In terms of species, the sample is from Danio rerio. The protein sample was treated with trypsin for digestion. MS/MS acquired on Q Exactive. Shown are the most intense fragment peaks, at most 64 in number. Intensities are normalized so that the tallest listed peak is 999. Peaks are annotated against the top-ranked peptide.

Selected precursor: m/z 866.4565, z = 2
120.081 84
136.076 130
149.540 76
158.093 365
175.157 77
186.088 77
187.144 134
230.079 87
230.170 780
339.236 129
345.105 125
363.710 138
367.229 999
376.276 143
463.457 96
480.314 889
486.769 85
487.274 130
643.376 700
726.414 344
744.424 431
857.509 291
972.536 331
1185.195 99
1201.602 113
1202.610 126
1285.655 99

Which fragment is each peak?
b1 +(tmt)-H	367.229
b2 +L	480.314
b3 +Y	643.376
b4 +T	744.424
b5 +L	857.509
b6 +D	972.536
b9 +GGD	1201.602
b4-H2O	726.414
a1	339.236
int(NA-CO)	158.093
int(NA)	186.088
int(DGG)	230.079
int(DGGD)	345.105
Imm-Y	136.076
whole tag	230.170
b9 iso1	1202.610

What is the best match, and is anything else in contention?
(tmt)-HLYTLDGGDTINAL
Est. probability: 99%

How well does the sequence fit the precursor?
Calculated m/z: 866.4594; error: -3.3 ppm.

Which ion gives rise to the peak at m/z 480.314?
The peak at m/z 480.314 is the ion b2, which here means the first 2 residues (HL), charge 1+.

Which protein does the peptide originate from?
Small ribosomal subunit protein RACK1 (gnb2l1, O42248), residues 226 to 239.

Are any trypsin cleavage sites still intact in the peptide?
None were missed.